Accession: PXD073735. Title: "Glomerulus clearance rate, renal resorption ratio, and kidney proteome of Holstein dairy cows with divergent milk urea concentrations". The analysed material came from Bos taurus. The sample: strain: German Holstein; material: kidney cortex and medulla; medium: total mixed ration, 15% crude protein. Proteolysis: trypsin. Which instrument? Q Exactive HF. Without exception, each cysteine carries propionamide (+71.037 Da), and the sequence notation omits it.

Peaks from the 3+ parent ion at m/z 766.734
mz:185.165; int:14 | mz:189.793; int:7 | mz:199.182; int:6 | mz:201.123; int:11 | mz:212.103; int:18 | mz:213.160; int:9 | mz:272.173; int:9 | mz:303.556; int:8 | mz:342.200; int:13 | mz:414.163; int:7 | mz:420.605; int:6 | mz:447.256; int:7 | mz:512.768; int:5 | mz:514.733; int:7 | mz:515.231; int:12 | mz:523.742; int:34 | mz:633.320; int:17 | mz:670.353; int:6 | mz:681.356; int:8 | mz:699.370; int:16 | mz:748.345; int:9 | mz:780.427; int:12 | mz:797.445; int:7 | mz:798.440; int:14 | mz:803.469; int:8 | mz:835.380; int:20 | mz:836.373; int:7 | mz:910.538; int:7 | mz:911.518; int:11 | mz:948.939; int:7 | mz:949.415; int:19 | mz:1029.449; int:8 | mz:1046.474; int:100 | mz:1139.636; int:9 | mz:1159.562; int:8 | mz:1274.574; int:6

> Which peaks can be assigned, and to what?
447.256,y(4)
633.320,y(6)
748.345,y(7)
835.380,y(8)
949.415,y(9)
1046.474,y(10)
523.742,y(10)++
1159.562,y(11)
1274.574,y(12)
213.160,b(2)
699.370,b(8)
798.440,b(9)
911.518,b(10)
1139.636,b(12)
201.123,y(2)-NH3
1029.449,y(10)-NH3
514.733,y(10)-H2O++
515.231,y(10)-NH3++
681.356,b(8)-H2O
780.427,b(9)-H2O
185.165,a(2)
212.103,PN internal
342.200,LLD internal
414.163,PNSD internal

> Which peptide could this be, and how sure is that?
1. LVGQ(deam)GATAVLLDLPNSDGETQAK	0.90

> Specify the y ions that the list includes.
y4, y6, y7, y8, y9, y10, y11 and y12.